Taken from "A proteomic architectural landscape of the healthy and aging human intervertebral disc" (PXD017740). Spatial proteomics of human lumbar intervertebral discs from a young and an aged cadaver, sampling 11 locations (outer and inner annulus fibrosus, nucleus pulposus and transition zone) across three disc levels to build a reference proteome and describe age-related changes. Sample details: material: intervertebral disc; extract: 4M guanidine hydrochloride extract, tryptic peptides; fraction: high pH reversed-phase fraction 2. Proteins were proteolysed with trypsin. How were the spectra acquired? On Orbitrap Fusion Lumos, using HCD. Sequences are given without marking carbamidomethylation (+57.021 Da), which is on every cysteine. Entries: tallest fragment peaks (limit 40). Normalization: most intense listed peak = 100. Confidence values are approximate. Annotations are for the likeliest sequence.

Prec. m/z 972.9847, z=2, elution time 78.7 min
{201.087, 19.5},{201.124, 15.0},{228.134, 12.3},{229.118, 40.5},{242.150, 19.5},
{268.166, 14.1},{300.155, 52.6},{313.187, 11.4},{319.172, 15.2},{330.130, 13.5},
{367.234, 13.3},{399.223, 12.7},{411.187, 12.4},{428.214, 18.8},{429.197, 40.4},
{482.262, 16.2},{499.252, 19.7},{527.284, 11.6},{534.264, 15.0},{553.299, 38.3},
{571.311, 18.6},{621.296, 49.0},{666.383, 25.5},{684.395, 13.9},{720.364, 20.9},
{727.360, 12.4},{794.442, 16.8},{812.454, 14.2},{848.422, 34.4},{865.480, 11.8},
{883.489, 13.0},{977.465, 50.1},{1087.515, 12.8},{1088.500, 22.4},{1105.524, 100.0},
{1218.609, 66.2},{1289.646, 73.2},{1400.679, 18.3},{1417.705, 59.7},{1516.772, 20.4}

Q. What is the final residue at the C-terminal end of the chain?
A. It is arginine (R).

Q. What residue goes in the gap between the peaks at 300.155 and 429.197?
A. The gap amounts to 129.042; the matching residue is glutamate (E) at residue mass 129.043.

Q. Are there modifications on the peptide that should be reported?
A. No.

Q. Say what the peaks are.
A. 319.172 y(3), 534.264 y(5), 621.296 y(6), 720.364 y(7), 848.422 y(8), 977.465 y(9), 1105.524 y(10), 1218.609 y(11), 1289.646 y(12), 1417.705 y(13), 1516.772 y(14), 229.118 b(2), 300.155 b(3), 429.197 b(4), 727.360 b(7), 1087.515 y(10)-H2O, 1088.500 y(10)-NH3, 1400.679 y(13)-NH3, 411.187 b(4)-H2O, 201.124 a(2), 201.087 int(EA), 228.134 int(VQ), 242.150 int(IQ), 313.187 int(QAI), 330.130 int(EAE), 428.214 int(AEVQ), 499.252 int(IQEQ)

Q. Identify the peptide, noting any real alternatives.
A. VEAEVQAIQEQVSSQGSR (99%)

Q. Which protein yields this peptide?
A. EMILIN-3 (EMILIN3, Q9NT22), residues 626 to 643.

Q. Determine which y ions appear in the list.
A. y3, y5, y6, y7, y8, y9, y10, y11, y12, y13 and y14.